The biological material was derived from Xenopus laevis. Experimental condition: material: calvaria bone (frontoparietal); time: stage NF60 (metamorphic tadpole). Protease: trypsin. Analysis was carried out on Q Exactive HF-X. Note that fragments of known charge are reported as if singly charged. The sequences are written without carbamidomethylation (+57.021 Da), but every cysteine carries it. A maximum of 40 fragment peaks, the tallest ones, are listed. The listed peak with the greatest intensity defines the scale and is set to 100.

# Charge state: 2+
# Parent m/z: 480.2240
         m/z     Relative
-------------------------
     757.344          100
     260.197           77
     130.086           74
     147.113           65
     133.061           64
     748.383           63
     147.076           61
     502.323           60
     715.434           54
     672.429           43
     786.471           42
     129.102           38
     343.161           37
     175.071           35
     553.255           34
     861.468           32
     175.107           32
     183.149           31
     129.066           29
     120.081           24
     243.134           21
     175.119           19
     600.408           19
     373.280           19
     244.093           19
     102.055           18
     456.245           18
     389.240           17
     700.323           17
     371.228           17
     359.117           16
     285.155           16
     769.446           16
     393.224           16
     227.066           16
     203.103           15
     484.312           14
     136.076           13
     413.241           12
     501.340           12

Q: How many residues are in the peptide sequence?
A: Its length is 8 residues.

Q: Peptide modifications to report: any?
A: No, there is none to report.

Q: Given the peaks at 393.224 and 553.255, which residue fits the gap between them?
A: Taking the difference yields 160.031, in agreement with cysteine (C) with carbamidomethylation, residue mass 160.031.

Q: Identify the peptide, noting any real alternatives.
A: TTGFCAFR, 99%

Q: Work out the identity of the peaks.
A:
* 120.081 = imm F
* 175.107 = a2
* 175.119 = y1
* 203.103 = b2
* 393.224 = y3
* 553.255 = y4
* 700.323 = y5
* 757.344 = y6

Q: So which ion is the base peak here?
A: The signal at m/z 757.344 is annotated y6: the last 6 residues (GFCAFR), charge 1+.

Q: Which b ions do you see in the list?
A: b2.

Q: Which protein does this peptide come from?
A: Fibrillar collagen NC1 domain-containing protein (XELAEV_18038329mg, A0A974C610), residues 57 to 64 (shared; other genes: 3).

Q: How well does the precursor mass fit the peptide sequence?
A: The expected m/z is 480.2238, making the error +0.4 ppm.